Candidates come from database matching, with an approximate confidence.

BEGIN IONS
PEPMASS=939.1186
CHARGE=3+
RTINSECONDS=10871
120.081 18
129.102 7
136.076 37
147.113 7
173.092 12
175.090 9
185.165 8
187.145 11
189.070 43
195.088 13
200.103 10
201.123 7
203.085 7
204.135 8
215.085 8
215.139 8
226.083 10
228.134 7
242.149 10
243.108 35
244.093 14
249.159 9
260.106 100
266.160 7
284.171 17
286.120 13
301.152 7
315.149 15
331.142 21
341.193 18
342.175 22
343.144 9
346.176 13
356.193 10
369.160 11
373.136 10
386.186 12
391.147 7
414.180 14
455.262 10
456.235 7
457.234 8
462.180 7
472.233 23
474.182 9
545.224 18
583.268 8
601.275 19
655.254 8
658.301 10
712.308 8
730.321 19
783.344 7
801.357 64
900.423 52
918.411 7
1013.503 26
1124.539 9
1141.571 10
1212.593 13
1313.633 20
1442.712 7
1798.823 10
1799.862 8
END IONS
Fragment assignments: y1 +K at 147.11; y2 +H at 284.17; y3 +G at 341.19; y4 +M at 472.23; y5 +E at 601.28; y6 +E at 730.32; y7 +A at 801.36; y8 +V at 900.42; y9 +L at 1013.50; y10 +Q at 1141.57; y11 +A at 1212.59; y12 +T at 1313.63; y13 +E at 1442.71; b2 +MG at 189.07; b3 +A at 260.11; b4 +M at 391.15; b5 +A at 462.18; b9 at 918.41; y1-H2O at 129.10; y2-H2O at 266.16; y5-H2O at 583.27; y6-H2O at 712.31; y7-H2O at 783.34; y10-NH3 at 1124.54; b4-H2O at 373.14; b6-H2O at 545.22; b7-H2O at 658.30; AT internal at 173.09; AM-CO internal at 175.09; TI-CO internal at 187.15; GH internal at 195.09; AQ internal at 200.10; AM internal at 203.09; TI internal at 215.14; IN internal at 228.13; QL internal at 242.15; NQ internal at 243.11; DQ internal at 244.09; TAQ internal at 301.15; GAMA internal at 331.14; NQV internal at 342.18; INQ internal at 356.19; INQV internal at 455.26; DQET internal at 474.18
Best hit: MGAMATINQVLDQETAQLVAEEMGHK, probability 0.99
Modifications: none
Molecular formula: C117H195N33O41S3
Calculated monoisotopic mass: 2814.3350 Da
Intensity explained: 77%
Protein match: Translation initiation factor IF-2 (infB, B4F2B9)
Species: Proteus mirabilis
Order not shown by the fragments: M1-G2, T6-Q9, V10-Q13

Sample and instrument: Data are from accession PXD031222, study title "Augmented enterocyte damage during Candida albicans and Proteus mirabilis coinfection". The study's record names Candida albicans and Proteus mirabilis HI4320. Sample conditions: strain: HI4320; medium: KBM cell culture medium; treatment: none (unconditioned medium); time: 5 h. The protease here was trypsin. Which instrument? Q Exactive HF.